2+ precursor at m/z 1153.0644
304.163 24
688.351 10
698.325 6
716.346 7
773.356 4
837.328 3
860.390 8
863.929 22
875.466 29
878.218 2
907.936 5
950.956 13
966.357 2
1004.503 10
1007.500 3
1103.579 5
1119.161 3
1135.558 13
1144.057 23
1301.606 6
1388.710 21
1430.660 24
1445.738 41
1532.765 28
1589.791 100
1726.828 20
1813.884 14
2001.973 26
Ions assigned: 1589.79 [y15] | 1445.74 [y13] | 875.47 [y7] | 1532.77 [y14] | 2001.97 [b20] | 1430.66 [b15] | 304.16 [y2] | 1144.06 [p-H2O^2] | 863.93 [y16^2] | 1388.71 [y12] | 1726.83 [y16] | 1813.88 [y17] | 950.96 [y18^2] | 1004.50 [y8] | 860.39 [b9] | 716.35 [b7] | 1301.61 [b14] | 698.33 [b7-H2O] | 1103.58 [y9] | 773.36 [b8] | 1007.50 [y19^2]
Assignment: GFSISSHGSGPSTVEPFLVDER
Confidence in the match: 0.99
Lower-ranked matches: -
Molecular formula: C101H153N27O35
Explained intensity: 92%
Bonds covered: 12 of 21
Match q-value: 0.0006
Measured neutral mass: 2304.114 Da
Order not shown by the fragments: G1-S3, P11-T13, P16-D20, E21-R22

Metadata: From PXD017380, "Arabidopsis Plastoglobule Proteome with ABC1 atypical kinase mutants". Species of origin: Arabidopsis thaliana. Conditions of this sample: strain: Col-0; time: 2.5 weeks growth; medium: soil, 16 hour photoperiod. The protease used was trypsin. The experiment used Q Exactive as its mass spectrometer.